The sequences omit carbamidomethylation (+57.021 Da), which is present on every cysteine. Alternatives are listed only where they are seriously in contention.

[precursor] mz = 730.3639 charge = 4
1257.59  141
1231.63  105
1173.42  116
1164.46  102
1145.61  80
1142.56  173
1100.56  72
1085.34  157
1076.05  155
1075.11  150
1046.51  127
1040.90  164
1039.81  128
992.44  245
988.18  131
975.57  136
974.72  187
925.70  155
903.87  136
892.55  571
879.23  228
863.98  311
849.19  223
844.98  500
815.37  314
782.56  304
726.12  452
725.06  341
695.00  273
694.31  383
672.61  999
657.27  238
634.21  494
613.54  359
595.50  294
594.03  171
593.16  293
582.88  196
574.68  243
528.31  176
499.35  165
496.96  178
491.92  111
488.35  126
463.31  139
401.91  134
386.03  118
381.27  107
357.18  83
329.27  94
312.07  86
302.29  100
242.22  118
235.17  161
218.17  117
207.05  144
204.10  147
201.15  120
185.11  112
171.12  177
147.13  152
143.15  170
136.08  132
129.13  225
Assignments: 147.13 y1 +K, 218.17 y2 +A, 381.27 y3 +Y, 528.31 y4 +F, 657.27 y5 +E, 329.27 y5++, 1142.56 y10, 1257.59 y11 +D, 491.92 b8++, 593.16 b16+++, 1039.81 b19++ +GDE, 1075.11 b20++ +A, 129.13 y1-H2O, 201.15 y2-NH3, 235.17 b2-NH3, 1085.34 y20++ or y9, 726.12 precursor-H2O++++, 136.08 imm Y
Leading candidate: HNKELQTMLKPGGQVDGDEALEFYAK, secure, 99%
Elemental formula: C128H200N34O42S
Precursor error: -0.5 ppm
Intensity explained: 24%
Bonds covered: 10 of 25
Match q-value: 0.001
Protein match: Inositol 1,4,5-trisphosphate-gated calcium channel ITPR1 (Itpr1, P11881)
Taxon: Mus musculus
Neutral mass: 2917.426 Da

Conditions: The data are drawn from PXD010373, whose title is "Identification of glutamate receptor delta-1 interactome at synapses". This one is from Mus musculus. Sample conditions: strain: Swiss; material: brain synaptic membrane fraction; time: postnatal day 15; extract: immunoprecipitation, on-bead tryptic digest. Digestion was done with trypsin. The peptide ions were fragmented by HCD; the mass spectrometer was Orbitrap Fusion Lumos. MS2 resolution: low (0.5 m/z tolerance).